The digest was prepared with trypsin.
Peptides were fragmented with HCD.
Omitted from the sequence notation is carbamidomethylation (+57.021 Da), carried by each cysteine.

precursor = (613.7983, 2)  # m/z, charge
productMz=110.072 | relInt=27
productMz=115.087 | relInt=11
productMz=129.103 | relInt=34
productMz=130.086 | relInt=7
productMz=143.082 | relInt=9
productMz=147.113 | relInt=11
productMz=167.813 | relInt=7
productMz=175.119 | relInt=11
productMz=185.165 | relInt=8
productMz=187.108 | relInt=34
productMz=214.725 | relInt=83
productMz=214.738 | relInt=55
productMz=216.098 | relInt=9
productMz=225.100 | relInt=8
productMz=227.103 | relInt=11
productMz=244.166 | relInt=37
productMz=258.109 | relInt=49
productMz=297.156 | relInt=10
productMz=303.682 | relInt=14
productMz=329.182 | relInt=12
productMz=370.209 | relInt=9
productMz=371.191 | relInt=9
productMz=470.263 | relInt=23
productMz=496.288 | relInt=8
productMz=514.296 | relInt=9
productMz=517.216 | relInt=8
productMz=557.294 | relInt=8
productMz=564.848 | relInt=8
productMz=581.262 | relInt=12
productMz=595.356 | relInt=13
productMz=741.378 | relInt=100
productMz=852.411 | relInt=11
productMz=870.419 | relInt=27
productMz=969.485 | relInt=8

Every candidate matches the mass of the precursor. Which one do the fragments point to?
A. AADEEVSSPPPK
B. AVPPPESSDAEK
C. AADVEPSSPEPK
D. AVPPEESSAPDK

AADVEPSSPEPK, listed as C.

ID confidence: near certain
Assigned peaks: 147.113 (y1); 244.166 (y2); 470.263 (y4); 557.294 (y5); 741.378 (y7); 371.191 (y7²⁺); 870.419 (y8); 969.485 (y9); 143.082 (b2); 258.109 (b3); 129.103 (y1-H2O); 130.086 (y1-NH3); 852.411 (y8-H2O); 115.087 (a2); 227.103 (int. EP)